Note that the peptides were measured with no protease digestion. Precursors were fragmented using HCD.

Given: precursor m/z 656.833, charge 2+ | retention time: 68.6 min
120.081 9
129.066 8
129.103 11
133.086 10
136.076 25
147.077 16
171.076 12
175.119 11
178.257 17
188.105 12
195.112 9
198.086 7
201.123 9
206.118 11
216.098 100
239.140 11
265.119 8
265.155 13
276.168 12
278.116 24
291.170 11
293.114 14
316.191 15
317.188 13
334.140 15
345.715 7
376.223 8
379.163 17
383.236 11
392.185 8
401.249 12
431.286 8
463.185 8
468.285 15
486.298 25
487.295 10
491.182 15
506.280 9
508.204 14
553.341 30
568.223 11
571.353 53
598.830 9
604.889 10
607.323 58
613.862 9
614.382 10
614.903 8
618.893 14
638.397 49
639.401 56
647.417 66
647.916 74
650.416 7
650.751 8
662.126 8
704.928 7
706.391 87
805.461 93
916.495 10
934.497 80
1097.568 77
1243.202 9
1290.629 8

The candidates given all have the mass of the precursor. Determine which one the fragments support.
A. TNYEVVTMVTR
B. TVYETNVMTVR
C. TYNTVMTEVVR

Final answer: A, TNYEVVTMVTR. The counts of b and y ions that match are 11 for A, 3 for B and 4 for C.

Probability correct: 0.99
Annotation:
ion	m/z
Imm-Y	136.076
y1	175.119
a2	188.105
b2-H2O	198.086
VT internal	201.123
b2	216.098
YE-CO internal	265.119
y2	276.168
NY internal	278.116
YE internal	293.114
b3	379.163
YEV internal	392.185
b4-NH3	491.182
y4	506.280
b4	508.204
y5	607.323
y6	706.391
y7	805.461
y8-H2O	916.495
y8	934.497
y9	1097.568